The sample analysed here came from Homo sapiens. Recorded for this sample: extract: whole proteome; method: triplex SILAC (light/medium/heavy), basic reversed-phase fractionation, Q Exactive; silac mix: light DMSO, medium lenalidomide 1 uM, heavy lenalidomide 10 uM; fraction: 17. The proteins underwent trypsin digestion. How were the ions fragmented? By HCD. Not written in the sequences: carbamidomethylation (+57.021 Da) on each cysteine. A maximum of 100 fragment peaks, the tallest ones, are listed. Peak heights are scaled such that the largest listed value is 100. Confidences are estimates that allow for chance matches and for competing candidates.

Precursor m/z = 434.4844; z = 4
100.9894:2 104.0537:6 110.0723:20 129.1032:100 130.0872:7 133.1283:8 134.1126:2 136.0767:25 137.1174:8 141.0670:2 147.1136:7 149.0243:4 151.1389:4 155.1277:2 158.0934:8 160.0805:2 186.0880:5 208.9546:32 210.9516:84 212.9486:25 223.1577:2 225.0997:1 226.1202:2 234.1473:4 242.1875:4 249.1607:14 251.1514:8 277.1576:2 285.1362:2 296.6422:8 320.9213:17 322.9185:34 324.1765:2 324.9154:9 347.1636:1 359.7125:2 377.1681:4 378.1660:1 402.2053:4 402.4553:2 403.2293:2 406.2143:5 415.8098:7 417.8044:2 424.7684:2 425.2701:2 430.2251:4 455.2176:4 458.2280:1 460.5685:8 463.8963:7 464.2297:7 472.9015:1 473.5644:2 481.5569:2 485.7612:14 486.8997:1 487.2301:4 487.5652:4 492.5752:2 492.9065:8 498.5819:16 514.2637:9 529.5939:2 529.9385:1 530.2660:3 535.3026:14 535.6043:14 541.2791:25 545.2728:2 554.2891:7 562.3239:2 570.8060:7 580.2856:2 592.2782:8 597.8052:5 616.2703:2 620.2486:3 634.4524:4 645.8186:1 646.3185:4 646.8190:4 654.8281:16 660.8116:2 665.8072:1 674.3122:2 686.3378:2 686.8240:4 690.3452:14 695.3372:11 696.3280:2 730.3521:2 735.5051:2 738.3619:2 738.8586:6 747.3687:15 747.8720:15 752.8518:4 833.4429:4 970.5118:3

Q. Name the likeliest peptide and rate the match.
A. IKNANSHHDRLSQSK 0.99

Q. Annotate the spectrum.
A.
- 110.0723: immonium H
- 129.1032: y1-18
- 130.0872: y1-17
- 147.1136: y1
- 234.1473: y2
- 242.1875: b2
- 324.1765: y8^3+
- 359.7125: y6^2+
- 406.2143: y14^4+
- 430.2251: precursor-17^4+
- 460.5685: y12^3+
- 485.7612: y8^2+
- 498.5819: y13^3+
- 541.2791: y14^3+
- 554.2891: y9^2+
- 562.3239: y5
- 597.8052: y10^2+
- 645.8186: y11-18^2+
- 646.3185: y11-17^2+
- 646.8190: y11-17^2+ isotope
- 654.8281: y11^2+
- 690.3452: y12^2+
- 738.3619: y13-18^2+
- 738.8586: y13-17^2+
- 747.3687: y13^2+
- 747.8720: y13^2+ isotope
- 970.5118: y8